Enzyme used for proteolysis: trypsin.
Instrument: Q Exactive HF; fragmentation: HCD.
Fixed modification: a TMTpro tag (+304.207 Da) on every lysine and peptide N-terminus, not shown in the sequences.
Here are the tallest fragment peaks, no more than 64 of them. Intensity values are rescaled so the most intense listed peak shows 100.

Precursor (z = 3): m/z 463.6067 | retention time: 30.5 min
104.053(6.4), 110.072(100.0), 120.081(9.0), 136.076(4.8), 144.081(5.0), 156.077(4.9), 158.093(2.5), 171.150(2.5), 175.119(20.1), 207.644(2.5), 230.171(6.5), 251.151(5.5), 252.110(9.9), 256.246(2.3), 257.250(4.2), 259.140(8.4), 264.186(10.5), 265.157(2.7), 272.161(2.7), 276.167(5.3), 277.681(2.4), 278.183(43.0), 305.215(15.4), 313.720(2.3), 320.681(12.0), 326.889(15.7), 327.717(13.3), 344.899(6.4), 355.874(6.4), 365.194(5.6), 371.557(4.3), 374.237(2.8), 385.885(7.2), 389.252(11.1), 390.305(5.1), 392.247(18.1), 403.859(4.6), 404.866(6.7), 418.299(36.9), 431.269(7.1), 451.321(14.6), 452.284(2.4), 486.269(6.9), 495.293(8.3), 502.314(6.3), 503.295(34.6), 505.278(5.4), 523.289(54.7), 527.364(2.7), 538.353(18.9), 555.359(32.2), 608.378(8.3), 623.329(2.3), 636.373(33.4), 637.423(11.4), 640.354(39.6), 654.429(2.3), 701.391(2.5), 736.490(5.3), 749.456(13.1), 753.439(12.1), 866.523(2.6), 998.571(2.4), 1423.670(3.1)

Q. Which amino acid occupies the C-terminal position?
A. Arginine (R).

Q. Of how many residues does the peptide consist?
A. Length: 9 residues.

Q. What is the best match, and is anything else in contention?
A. SMILHNITR
Confidence: almost certain, 99%
Next best: nothing close

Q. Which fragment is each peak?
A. 104.053 -> immonium M; 110.072 -> immonium H; 158.093 -> y1-NH3; 175.119 -> y1; 251.151 -> internal LH; 252.110 -> internal HN; 259.140 -> y2-NH3; 276.167 -> y2; 305.215 -> whole tag; 320.681 -> y5++; 365.194 -> internal LHN; 389.252 -> y3; 392.247 -> b1; 486.269 -> y4-NH3; 495.293 -> a2; 503.295 -> y4; 505.278 -> b2-H2O; 523.289 -> b2; 608.378 -> a3; 623.329 -> y5-NH3; 636.373 -> b3; 640.354 -> y5; 749.456 -> b4; 753.439 -> y6; 866.523 -> y7

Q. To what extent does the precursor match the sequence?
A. Using the theoretical m/z of 463.6050, one obtains an error of +3.8 ppm.